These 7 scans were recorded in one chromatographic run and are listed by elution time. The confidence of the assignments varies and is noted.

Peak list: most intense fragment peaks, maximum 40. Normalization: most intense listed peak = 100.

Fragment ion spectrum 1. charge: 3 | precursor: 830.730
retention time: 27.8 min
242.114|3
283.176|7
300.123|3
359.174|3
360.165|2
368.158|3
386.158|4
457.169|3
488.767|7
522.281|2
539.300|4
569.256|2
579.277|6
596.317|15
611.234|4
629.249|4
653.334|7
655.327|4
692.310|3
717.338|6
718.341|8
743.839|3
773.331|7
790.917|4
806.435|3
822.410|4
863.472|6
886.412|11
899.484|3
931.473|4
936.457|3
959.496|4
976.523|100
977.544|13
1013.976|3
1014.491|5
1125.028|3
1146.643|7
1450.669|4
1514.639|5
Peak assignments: no ion series assigned
Top candidate: no peptide assigned

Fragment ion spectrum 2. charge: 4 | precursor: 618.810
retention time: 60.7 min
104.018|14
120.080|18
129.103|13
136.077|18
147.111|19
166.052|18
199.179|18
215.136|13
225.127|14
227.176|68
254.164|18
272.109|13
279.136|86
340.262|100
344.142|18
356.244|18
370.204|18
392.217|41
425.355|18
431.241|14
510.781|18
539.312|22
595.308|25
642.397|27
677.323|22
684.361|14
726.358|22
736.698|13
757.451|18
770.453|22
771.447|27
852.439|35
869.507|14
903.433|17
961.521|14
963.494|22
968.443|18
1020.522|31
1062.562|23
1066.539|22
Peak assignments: no ion series assigned
Top candidate: no peptide assigned

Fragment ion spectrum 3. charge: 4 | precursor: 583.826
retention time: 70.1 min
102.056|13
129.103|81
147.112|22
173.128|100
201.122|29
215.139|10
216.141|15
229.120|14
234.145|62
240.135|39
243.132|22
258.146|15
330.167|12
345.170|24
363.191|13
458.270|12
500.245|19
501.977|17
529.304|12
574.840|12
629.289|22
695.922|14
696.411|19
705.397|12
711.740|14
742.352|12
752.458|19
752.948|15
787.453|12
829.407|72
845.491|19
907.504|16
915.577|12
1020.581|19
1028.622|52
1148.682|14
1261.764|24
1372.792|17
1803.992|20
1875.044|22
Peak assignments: no ion series assigned
Top candidate: not identified

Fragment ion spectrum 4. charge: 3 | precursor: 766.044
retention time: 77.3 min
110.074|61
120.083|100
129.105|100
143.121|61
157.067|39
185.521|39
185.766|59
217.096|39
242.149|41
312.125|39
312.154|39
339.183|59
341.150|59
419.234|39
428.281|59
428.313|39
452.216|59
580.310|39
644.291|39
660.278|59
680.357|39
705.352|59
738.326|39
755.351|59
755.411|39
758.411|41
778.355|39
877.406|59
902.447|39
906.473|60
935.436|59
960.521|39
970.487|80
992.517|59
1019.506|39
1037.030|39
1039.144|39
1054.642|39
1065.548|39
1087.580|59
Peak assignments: no ion series assigned
Top candidate: not identified

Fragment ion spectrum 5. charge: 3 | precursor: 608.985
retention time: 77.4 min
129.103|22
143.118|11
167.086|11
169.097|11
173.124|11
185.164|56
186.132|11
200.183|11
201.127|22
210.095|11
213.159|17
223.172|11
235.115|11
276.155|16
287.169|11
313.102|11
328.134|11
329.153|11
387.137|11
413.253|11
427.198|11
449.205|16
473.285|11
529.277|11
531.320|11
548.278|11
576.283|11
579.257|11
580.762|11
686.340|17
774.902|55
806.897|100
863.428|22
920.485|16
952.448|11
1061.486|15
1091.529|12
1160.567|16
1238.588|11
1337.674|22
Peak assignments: no ion series assigned
Top candidate: unknown

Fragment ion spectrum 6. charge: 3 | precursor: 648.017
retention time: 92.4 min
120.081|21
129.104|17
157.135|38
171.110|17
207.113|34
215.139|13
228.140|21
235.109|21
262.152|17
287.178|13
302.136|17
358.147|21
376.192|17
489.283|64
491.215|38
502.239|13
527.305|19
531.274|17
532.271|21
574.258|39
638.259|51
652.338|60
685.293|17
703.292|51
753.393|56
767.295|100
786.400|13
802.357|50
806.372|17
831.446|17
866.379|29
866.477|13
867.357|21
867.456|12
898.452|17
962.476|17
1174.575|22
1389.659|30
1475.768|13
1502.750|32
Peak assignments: no ion series assigned
Top candidate: unidentified

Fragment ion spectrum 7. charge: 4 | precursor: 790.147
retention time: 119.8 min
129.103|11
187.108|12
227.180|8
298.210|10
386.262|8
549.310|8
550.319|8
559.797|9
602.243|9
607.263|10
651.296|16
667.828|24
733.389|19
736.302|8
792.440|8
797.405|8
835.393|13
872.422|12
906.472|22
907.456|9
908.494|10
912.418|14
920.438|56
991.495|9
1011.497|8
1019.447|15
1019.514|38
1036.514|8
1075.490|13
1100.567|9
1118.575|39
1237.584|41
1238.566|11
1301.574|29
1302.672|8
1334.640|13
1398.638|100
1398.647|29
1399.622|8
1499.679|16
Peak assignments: no ion series assigned
Top candidate: not identified

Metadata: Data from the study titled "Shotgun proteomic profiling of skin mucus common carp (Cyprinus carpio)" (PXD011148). In terms of species, the sample is from Cyprinus carpio. Mucus solubilized in urea/thiourea/CHAPS lysis buffer, sonicated; 1D SDS-PAGE, silver staining, in-gel trypsin digestion; nano-LC on a 25 cm PepMap C18 column, TripleTOF 5600+ with IDA library runs and SWATH quantification. Sample details: material: skin mucus; treatment: non-exposed control; group: non-exposed control. Proteolysis: trypsin. Instrument for these spectra: TripleTOF 5600.